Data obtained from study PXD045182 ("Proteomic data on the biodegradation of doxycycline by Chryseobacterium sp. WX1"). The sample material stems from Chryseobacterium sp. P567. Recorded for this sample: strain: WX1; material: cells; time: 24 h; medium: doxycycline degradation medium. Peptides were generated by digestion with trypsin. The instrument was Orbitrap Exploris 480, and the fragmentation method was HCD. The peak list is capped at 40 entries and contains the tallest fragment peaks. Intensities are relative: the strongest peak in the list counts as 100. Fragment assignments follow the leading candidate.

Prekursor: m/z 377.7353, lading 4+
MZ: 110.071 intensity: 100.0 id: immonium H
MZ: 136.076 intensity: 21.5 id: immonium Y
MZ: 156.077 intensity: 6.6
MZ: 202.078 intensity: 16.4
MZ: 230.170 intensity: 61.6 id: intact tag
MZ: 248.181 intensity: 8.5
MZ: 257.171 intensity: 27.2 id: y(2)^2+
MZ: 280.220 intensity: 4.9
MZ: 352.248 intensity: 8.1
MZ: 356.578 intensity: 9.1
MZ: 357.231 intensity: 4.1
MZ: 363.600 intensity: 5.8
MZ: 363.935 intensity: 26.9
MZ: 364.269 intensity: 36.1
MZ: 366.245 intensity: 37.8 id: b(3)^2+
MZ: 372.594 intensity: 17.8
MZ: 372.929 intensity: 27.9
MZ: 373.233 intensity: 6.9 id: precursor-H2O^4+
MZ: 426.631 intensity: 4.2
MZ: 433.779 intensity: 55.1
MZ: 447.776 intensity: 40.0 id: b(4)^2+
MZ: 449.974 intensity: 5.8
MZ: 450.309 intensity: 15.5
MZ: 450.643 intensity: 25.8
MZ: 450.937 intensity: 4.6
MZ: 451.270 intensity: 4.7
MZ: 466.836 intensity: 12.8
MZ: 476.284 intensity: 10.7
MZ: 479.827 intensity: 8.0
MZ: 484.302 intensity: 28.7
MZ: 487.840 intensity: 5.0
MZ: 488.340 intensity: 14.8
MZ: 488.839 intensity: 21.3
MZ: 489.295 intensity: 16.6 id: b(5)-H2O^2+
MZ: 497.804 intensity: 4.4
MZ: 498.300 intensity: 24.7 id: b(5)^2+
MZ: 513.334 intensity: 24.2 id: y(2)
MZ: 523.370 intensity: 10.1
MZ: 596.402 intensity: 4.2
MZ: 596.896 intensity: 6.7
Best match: [TMT6plex]-K[TMT6plex]SGYTHK[TMT6plex] (80%)
Observed mass: 1506.912 Da